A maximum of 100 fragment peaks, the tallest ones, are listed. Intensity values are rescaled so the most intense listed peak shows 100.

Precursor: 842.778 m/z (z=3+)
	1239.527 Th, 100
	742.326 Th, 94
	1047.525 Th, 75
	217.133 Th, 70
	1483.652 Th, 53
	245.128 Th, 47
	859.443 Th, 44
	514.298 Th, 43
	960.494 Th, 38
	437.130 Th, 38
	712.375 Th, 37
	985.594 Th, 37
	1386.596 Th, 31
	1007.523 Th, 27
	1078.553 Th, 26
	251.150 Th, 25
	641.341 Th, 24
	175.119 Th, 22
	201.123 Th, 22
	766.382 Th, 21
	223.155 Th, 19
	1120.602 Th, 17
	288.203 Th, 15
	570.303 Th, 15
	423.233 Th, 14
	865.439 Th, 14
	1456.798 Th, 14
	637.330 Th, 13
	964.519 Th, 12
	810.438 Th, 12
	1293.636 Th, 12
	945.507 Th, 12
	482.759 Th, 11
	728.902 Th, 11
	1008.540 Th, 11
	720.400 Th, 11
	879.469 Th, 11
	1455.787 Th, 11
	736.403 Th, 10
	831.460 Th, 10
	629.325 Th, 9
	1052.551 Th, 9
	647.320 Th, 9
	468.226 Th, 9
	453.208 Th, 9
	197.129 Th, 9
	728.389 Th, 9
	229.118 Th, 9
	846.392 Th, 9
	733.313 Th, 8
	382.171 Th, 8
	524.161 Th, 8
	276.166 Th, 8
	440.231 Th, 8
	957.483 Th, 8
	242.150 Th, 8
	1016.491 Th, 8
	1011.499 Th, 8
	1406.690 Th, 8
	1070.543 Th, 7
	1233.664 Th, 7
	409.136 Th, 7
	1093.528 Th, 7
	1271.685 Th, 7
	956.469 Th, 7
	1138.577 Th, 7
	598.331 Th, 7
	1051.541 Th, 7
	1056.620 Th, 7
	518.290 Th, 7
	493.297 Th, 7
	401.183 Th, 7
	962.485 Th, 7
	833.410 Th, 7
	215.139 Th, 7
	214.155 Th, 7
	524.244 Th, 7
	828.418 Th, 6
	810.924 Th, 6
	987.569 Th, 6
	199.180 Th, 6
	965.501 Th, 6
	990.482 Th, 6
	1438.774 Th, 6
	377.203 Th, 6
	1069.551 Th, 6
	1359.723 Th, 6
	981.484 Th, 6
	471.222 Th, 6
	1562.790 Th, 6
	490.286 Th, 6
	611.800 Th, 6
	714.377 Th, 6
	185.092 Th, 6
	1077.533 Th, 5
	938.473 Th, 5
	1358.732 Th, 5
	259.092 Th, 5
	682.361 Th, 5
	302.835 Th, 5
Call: HLSDAIVEVEEALIQIHDPELR [99%]
Modifications: none
Formula: C111H180N30O37
Calculated monoisotopic mass: 2525.3126 Da
Bonds covered: 17 of 21
Protein match: Late secretory pathway protein AVL9 homolog (Avl9, Q80U56)
Species: Mus musculus
Measured neutral mass: 2525.312 Da
Order not fixed by the main ion series: H1-L2, S3-D4, P19-E20
Peaks accounted for: 514.30 -> y4, 1007.52 -> y8, 251.15 -> b2, 175.12 -> y1, 766.38 -> y6, 223.16 -> a2, 1120.60 -> y9, 288.20 -> y2, 865.44 -> b8, 637.33 -> b6, 964.52 -> b9, 1293.64 -> b12, 945.51 -> y16++, 482.76 -> b9++, 879.47 -> y7, 736.40 -> b7, 831.46 -> y14++, 629.33 -> y5, 647.32 -> b12++, 453.21 -> b4, 440.23 -> y7++, 1138.58 -> y20++, 524.24 -> b5, 1562.79 -> y13, 611.80 -> b11++

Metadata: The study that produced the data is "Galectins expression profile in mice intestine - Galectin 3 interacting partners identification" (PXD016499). Sample: Mus musculus. The sample: strain: C57BL/6; material: jejunum enterocytes. The proteins had been digested by trypsin. Fragmentation was carried out by HCD.